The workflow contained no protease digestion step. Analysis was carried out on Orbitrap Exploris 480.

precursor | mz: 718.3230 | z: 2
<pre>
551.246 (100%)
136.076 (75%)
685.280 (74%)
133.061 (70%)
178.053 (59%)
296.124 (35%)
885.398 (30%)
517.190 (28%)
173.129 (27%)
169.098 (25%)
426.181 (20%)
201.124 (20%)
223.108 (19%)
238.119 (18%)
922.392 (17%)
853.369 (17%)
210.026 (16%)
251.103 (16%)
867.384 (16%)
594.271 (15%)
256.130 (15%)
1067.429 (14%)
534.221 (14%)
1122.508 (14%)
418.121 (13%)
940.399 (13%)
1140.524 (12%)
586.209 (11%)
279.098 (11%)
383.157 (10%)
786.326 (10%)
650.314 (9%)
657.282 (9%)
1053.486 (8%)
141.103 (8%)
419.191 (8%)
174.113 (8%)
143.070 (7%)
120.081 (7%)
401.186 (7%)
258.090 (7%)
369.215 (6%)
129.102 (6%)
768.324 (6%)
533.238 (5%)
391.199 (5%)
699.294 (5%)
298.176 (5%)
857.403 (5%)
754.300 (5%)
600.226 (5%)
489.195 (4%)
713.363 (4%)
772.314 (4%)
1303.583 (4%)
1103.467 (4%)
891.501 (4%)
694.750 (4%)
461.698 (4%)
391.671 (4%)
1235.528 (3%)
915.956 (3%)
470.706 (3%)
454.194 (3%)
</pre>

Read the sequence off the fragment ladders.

From precursor m/z 718.3230 and charge 2+, the neutral mass comes to 1434.631 Da.

Take water plus a proton (19.018) as the start and read the y series from the C-terminus:
y1 133.061: +114.043 = N
y2 296.124: +163.063 = Y
y3 383.157: +87.033 = S
y4 454.194: +71.037 = A
y5 551.246: +97.052 = P
y6 650.314: +99.068 = V
y(n) 1067.429: +417.115 = unidentified residues
y(n) 1235.528: +168.099 = a gap that fits A + P (order open)
Remainder from the last y ion to MH+: 200.11 = a gap that fits L/I + S, or T + V (order open)

We read the b series from the N-terminus, starting from a proton (1.007):
b2 201.124: +200.117 = a gap that fits L/I + S, or T + V (order open)
b3 298.176: +97.052 = P
b4 369.215: +71.039 = A
b(n) 786.326: +417.111 = unidentified residues
b(n) 885.398: +99.072 = V
b(n) 1053.486: +168.088 = a gap that fits A + P (order open)
b(n) 1140.524: +87.038 = S
b(n) 1303.583: +163.059 = Y
End of the b ladder to MH+ - H2O: 114.05 = N

The steps fix [200.117]PA[417.111]VPASYN, where a mass stands for residues that they leave open.

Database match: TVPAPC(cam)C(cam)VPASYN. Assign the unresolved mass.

Gap 200.117 -> TV (200.116)
Gap 417.111 -> PC(cam)C(cam) (417.114)
Whole peptide: calculated 1434.627 Da, measured 1434.631.

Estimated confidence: 0.99
Annotated peaks: 133.06 [y1] | 296.12 [y2] | 383.16 [y3] | 454.19 [y4] | 551.25 [y5] | 650.31 [y6] | 1067.43 [y9] | 1235.53 [y11] | 201.12 [b2] | 298.18 [b3] | 369.22 [b4] | 786.33 [b7] | 885.40 [b8] | 1053.49 [b10] | 1140.52 [b11] | 1303.58 [b12] | 279.10 [y2-NH3] | 533.24 [y5-H2O] | 534.22 [y5-NH3] | 768.32 [b7-H2O] | 867.38 [b8-H2O] | 1122.51 [b11-H2O] | 173.13 [a2] | 857.40 [a8] | 141.10 [internal PA-CO] | 169.10 [internal PA] | 223.11 [internal SY-CO] | 238.12 [internal PAS-H2O] | 251.10 [internal SY] | 256.13 [internal PAS] | 258.09 [internal PC(cam)] | 418.12 [internal PC(cam)C(cam)] | 419.19 [internal PASY] | 426.18 [internal PAPC(cam)] | 517.19 [internal PC(cam)C(cam)V] | 586.21 [internal PAPC(cam)C(cam)] | 685.28 [internal PAPC(cam)C(cam)V] | 136.08 [immonium Y]